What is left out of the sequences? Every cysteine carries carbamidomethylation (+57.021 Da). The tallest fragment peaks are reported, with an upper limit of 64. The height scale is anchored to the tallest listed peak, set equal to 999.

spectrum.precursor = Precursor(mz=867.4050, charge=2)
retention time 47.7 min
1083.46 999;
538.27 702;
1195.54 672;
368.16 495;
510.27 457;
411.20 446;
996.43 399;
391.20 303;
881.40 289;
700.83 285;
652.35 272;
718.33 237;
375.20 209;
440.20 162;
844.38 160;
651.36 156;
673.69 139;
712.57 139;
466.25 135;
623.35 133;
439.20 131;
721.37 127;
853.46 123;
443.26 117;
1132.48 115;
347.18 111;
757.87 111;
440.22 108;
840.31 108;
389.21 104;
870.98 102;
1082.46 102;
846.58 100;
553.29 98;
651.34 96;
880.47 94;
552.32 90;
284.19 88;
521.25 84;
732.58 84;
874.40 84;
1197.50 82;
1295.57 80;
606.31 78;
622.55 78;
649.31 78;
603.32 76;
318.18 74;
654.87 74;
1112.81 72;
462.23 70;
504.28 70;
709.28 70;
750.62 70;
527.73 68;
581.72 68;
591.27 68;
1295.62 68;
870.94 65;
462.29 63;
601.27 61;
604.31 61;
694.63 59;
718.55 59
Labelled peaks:
375.20: y3
603.32: y5
718.33: y6
881.40: y7
996.43: y8
1083.46: y9
1295.62: y11
368.16: b3
439.20: b4
538.27: b5
651.34: b6
411.20: a4
510.27: a5
623.35: a6
284.19: int. AVL
Potential peptides:
* YGFAVLSDYDLDQ(+0.98)AR [98%]
Mods: deamidation on Q13
Formula: C78H112N18O27
Calculated mass: 1732.7944 Da
Precursor mass error: +0.6 ppm
Intensity explained: 46%
Backbone bonds with an ion: 9 of 14
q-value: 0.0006
Observed mass: 1732.795 Da
Order not shown by the fragments: Y1-F3, L11-D12, Q13-R15

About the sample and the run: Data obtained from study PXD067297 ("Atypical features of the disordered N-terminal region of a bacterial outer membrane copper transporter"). Material from Caulobacter vibrioides NA1000 was analysed. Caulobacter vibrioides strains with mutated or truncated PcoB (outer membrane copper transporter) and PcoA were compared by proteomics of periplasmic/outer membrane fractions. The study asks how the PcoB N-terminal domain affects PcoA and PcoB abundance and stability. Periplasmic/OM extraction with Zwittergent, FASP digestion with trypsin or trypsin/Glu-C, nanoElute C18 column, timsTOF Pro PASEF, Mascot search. Conditions of this sample: strain: NA1000; medium: PYE. Protease: trypsin. The data come from timsTOF Pro.